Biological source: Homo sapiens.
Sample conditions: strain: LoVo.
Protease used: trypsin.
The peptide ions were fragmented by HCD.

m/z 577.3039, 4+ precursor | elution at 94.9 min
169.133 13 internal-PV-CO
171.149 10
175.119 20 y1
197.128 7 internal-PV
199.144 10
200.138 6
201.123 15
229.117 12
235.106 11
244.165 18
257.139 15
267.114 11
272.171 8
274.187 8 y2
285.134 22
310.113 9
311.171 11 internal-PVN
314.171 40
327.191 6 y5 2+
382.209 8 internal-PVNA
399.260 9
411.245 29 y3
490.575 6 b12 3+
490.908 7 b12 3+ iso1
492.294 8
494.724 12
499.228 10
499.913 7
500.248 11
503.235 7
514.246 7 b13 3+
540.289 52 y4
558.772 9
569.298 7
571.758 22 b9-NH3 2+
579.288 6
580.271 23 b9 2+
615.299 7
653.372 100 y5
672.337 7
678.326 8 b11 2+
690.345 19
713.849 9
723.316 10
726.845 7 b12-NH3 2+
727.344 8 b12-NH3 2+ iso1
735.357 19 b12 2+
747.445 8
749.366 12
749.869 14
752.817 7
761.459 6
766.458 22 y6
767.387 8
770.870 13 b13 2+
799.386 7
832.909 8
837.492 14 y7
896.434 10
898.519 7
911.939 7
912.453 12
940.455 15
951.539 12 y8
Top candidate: [Carbamyl]-HFVDSHHQKPVNAIIEHVR
P(correct): 70%
Next best: HFVDSHHQK[Carbamyl]PVNAIIEHVR (confidence 30%)
The peaks do not settle the modification site.
Protein: Staphylococcal nuclease domain-containing protein 1 (SND1, Q7KZF4) | Measured neutral mass: 2305.186 Da